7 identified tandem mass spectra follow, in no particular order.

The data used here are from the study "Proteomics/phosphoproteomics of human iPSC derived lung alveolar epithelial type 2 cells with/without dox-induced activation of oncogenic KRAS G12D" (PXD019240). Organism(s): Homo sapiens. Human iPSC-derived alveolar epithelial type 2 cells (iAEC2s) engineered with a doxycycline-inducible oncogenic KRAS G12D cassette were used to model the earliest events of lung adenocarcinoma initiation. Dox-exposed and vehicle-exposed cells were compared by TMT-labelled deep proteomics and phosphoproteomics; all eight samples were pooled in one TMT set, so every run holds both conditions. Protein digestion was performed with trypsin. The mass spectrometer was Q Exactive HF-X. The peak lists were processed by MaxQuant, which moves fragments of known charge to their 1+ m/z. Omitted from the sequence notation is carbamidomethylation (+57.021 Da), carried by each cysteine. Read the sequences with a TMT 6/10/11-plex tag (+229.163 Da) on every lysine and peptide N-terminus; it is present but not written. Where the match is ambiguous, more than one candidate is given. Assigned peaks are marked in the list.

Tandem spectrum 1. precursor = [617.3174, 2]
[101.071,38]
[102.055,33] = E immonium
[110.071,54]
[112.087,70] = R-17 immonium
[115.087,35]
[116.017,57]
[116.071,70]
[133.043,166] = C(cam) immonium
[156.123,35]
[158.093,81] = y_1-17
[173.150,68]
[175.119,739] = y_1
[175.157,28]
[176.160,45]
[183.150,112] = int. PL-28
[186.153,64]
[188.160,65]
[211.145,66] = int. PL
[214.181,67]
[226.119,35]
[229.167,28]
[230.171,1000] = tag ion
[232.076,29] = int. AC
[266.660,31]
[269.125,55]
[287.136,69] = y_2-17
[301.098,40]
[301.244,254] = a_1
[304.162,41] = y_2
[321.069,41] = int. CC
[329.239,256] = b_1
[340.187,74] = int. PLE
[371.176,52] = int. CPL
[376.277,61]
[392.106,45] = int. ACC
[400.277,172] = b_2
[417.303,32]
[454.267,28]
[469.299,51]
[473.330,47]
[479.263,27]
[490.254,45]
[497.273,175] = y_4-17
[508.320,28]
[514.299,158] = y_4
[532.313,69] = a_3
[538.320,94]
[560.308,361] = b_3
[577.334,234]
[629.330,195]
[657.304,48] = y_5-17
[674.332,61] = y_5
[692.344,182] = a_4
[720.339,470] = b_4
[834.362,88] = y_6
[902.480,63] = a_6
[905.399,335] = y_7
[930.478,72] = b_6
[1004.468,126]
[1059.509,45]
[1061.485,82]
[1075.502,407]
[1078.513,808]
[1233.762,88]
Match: VACCPLER (prob. 99%)

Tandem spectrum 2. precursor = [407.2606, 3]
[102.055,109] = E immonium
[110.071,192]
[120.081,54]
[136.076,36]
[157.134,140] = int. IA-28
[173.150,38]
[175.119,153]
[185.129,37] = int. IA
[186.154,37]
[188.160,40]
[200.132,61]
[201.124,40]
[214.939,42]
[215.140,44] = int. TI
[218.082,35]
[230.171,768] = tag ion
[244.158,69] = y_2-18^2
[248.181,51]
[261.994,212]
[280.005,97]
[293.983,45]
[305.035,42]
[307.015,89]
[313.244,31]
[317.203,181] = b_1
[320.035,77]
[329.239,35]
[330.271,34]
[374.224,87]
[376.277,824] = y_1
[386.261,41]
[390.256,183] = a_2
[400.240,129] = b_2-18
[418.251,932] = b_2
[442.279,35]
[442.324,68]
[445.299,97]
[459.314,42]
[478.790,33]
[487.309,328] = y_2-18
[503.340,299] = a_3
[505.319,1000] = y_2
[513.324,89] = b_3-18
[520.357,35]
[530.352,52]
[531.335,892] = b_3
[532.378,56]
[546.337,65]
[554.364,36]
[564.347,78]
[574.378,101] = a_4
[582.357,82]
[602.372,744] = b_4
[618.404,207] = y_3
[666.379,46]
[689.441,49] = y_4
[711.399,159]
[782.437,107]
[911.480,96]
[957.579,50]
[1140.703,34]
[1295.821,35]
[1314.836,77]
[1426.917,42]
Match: STIAIEK (prob. 99%)

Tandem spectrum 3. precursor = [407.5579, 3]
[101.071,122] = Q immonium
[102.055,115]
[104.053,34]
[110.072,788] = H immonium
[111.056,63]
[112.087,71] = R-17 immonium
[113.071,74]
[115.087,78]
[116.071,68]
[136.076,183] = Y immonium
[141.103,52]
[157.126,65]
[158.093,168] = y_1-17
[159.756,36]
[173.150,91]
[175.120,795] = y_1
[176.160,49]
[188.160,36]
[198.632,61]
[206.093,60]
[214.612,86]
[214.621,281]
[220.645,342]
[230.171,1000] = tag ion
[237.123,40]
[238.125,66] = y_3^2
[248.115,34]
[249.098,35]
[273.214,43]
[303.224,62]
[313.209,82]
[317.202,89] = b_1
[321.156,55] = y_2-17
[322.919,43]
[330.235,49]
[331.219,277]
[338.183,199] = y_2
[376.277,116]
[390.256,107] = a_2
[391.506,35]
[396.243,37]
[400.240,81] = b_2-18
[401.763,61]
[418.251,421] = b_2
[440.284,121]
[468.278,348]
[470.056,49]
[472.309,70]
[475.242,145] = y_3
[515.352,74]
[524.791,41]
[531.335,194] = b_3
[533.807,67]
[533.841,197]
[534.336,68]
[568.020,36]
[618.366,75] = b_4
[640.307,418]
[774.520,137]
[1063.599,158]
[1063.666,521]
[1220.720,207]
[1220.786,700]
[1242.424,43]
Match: STLSQHYR (prob. 99%)

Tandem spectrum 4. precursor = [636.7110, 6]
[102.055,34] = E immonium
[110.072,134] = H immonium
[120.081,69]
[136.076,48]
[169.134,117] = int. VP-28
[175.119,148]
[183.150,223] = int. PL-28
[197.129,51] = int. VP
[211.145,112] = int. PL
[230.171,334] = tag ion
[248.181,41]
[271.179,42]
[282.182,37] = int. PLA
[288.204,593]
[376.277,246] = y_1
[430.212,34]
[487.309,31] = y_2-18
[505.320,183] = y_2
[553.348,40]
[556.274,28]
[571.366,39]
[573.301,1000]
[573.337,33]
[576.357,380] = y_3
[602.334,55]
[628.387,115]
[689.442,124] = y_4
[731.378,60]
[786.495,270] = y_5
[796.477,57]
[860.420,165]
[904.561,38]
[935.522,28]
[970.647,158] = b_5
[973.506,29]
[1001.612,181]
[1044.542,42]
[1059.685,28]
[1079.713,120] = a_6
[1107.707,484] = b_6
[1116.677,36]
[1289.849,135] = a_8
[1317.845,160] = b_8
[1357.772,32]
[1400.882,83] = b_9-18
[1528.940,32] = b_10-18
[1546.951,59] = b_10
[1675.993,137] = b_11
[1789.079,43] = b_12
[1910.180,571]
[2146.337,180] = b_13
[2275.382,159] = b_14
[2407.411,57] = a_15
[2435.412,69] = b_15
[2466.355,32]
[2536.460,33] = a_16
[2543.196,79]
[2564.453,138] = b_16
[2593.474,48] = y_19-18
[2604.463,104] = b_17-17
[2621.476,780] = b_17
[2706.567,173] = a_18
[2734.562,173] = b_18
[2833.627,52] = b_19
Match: GNIVKHPLTQELKECEGIVPVPLAEK (prob. 99%)

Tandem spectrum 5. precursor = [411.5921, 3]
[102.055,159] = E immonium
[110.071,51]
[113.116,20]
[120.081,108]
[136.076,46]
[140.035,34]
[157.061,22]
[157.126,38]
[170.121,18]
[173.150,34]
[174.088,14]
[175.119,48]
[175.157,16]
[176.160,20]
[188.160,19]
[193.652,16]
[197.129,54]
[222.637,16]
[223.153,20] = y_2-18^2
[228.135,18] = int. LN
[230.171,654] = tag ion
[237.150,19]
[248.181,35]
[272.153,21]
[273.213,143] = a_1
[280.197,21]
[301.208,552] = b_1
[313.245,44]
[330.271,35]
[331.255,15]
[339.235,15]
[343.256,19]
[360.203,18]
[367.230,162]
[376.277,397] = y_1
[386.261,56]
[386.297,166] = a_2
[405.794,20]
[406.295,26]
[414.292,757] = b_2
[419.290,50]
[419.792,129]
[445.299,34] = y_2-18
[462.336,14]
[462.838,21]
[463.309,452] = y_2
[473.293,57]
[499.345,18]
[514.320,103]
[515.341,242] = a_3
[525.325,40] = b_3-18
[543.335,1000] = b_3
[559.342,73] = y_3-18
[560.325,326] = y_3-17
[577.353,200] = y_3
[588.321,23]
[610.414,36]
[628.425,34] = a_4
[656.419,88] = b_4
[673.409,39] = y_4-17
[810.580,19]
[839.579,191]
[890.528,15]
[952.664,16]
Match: ALELNSK (prob. 99%)

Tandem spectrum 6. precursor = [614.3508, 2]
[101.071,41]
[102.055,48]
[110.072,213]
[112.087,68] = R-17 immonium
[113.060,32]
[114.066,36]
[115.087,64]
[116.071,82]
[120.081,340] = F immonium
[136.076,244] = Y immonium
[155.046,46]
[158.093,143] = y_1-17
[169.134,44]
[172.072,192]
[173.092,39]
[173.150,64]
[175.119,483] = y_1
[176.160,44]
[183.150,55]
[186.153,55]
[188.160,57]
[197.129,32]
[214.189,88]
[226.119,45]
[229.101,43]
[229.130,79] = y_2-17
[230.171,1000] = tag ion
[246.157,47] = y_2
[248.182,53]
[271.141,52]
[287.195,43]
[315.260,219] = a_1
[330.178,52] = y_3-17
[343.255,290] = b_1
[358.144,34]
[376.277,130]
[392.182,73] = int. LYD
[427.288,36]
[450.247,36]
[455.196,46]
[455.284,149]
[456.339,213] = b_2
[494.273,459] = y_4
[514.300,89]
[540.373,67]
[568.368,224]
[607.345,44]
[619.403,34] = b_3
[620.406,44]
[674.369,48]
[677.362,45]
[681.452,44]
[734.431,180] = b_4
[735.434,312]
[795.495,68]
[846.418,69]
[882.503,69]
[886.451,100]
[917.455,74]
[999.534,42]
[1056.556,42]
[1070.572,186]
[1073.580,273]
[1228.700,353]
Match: ILYDFTAR (prob. 99%)

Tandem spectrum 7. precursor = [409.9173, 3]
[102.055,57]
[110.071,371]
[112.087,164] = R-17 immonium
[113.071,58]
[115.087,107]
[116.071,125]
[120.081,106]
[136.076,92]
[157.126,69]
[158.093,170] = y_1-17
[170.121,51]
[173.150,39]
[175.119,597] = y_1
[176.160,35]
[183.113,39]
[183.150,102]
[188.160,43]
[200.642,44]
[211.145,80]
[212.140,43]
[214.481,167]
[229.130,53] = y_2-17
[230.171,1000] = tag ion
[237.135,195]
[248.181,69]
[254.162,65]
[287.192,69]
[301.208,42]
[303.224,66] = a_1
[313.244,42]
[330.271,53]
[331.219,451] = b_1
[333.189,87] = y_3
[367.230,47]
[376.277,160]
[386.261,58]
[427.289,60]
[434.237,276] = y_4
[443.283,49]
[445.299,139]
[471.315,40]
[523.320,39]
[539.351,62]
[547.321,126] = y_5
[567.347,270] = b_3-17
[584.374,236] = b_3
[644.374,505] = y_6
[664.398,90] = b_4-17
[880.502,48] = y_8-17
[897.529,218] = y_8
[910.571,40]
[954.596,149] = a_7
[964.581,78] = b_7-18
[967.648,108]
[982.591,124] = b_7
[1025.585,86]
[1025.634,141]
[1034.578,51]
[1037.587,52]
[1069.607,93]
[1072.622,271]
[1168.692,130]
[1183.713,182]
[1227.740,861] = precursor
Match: TPRPLTSAR (prob. 99%)